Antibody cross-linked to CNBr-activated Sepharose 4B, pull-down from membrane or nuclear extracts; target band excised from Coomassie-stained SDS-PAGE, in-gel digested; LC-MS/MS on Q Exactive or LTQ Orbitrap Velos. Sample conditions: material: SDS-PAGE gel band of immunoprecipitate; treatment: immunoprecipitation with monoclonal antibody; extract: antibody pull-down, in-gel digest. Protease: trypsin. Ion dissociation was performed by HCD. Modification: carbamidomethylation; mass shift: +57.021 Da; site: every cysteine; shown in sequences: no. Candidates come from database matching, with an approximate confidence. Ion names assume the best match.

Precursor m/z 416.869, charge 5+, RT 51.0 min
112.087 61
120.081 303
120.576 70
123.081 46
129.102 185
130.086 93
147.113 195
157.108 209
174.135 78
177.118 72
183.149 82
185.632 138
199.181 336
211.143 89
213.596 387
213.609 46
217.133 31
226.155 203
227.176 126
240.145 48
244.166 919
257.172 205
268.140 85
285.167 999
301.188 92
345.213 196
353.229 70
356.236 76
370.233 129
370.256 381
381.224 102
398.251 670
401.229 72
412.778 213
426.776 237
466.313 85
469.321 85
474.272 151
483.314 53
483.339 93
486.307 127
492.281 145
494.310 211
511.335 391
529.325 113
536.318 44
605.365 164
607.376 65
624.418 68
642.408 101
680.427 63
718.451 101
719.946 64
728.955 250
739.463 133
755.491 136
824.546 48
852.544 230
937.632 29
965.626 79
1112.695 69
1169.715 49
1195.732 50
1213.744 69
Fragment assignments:
112.087  Imm-R-NH3
120.081  Imm-F
129.102  y1-H2O
130.086  y1-NH3
147.113  y1
183.149  internal-LP-CO
199.181  internal-IL-CO
211.143  internal-LP
226.155  y2-H2O
227.176  internal-IL
244.166  y2
257.172  a2
268.140  b2-NH3
285.167  b2
345.213  y3
370.256  a3
381.224  b3-NH3
398.251  b3
401.229  internal-PFR
474.272  y4-H2O
483.339  a4
486.307  y12(3+)
492.281  y4
494.310  b4-NH3
511.335  b4
529.325  internal-PFRK
605.365  y5
624.418  b5
680.427  y11(2+)
718.451  y6
719.946  y12-H2O(2+)
728.955  y12(2+)
739.463  internal-PFRKPL
Proposed sequence: RQILLPFRKPLIIFTPK (0.99)
Formula: C102H170N26O20
Calculated monoisotopic mass: 2079.3085 Da
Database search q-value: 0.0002
Observed mass: 2079.309 Da